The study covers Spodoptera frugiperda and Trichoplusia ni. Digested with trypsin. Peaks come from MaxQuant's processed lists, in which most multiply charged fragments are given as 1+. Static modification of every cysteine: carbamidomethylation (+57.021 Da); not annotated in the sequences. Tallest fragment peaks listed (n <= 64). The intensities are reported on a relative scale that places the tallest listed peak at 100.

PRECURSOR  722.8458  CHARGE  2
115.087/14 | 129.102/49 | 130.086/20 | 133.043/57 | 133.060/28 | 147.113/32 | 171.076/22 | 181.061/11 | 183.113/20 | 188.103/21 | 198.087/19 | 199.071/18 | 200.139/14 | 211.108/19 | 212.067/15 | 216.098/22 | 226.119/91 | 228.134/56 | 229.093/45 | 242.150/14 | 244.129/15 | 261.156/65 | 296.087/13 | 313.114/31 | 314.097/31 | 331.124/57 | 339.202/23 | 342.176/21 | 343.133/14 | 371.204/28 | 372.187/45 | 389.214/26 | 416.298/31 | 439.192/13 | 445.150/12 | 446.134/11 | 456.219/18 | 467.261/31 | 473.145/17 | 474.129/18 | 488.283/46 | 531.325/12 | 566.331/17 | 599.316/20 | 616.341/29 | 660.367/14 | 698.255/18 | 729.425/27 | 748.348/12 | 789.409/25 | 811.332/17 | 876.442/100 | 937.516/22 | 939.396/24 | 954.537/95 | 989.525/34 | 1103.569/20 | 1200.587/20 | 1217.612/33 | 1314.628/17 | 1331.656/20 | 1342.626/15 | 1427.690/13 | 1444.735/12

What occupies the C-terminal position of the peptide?
Residue: lysine (K).

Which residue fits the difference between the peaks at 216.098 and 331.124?
Taking the difference yields 115.026, in agreement with aspartate (D), residue mass 115.027.

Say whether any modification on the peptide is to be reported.
No reportable modification.

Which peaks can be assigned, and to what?
147.113 = y1 +K, 261.156 = y2 +N, 389.214 = y3 +Q, 488.283 = y4 +V, 616.341 = y5 +Q, 729.425 = y6 +L, 954.537 = y8 +PQ, 216.098 = b2 +QS, 331.124 = b3 +D, 129.102 = y1-H2O, 130.086 = y1-NH3, 244.129 = y2-NH3, 371.204 = y3-H2O, 372.187 = y3-NH3, 599.316 = y5-NH3, 937.516 = y8-NH3, 198.087 = b2-H2O, 199.071 = b2-NH3, 313.114 = b3-H2O, 314.097 = b3-NH3, 473.145 = b4-H2O, 474.129 = b4-NH3, 698.255 = b6-H2O, 939.396 = b8-H2O, 188.103 = a2, 200.139 = QV-CO internal, 226.119 = PQ internal, 228.134 = QV internal, 242.150 = QL internal, 339.202 = PQL internal, 342.176 = VQN internal, 467.261 = PQLQ internal, 566.331 = PQLQV internal, 133.043 = immonium C(cam)

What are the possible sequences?
QSDCPQLQVQNK
Estimated probability: 0.99
Alternatives: nothing close

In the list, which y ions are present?
y1, y2, y3, y4, y5, y6 and y8.

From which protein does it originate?
SFRICE_007005 (SFRICE_007005, A0A2H1WK67, Spodoptera frugiperda), residues 440 to 451 (other genes whose proteins hold it: 1).

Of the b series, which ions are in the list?
b2 and b3.